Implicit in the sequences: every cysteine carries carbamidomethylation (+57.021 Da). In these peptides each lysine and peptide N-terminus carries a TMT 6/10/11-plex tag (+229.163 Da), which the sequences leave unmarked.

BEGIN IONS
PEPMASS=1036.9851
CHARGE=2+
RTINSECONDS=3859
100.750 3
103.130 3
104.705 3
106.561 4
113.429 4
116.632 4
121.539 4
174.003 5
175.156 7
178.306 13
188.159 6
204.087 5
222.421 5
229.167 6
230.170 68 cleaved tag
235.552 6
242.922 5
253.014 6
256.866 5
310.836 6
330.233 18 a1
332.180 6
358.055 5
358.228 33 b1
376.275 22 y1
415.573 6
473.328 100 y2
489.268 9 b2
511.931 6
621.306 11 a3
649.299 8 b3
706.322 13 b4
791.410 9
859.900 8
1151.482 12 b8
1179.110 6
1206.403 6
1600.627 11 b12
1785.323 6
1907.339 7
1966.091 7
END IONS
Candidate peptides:
#1 QMCGLCGDYNGDPK (confidence 0.99)
Theoretical neutral mass: 2071.9531 Da
Intensity explained: 64%
Backbone bonds with an ion: 7 of 13
Source protein: Mucin-2 (Fcgbp, E9Q9C6)
Position in protein: 969-982
Neutral mass: 2071.956 Da
Residues whose order the peaks leave open: L5-D8, Y9-D12

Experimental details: Sample from Mus musculus. The sample: material: jejunal tissue. For digestion, trypsin was used. The instrument was Orbitrap Fusion Lumos, and the fragmentation method was HCD.